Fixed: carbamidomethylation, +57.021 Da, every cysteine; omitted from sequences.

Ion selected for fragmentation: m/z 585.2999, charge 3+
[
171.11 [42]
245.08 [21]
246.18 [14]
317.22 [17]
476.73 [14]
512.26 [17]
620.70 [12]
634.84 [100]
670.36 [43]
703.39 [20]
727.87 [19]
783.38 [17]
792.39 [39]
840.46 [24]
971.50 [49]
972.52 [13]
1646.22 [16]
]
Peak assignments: 246.18: y2+; 317.22: y3+; 703.39: y7+; 840.46: y8+; 971.50: y9+; 634.84: y12++; 670.36: y13++; 727.87: y14++; 792.39: y15++; 171.11: b2+; 783.38: b8+; 245.08: int(ED)
Possible sequences:
1. AVEDAPSIMHTAVDAVK (prob. 99%)
PTMs: none
Calculated mass: 1752.8716 Da
Bonds covered: 9 of 16
Measured neutral mass: 1752.878 Da

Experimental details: The study covers Ramazzottius varieornatus and Hypsibius exemplaris. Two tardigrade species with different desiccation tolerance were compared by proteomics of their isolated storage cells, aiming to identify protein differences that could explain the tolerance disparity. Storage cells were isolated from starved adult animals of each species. Recorded for this sample: material: storage cells; treatment: starved 48 h. Protease: trypsin. The peptide ions were fragmented by HCD; the mass spectrometer was Orbitrap Exploris 480.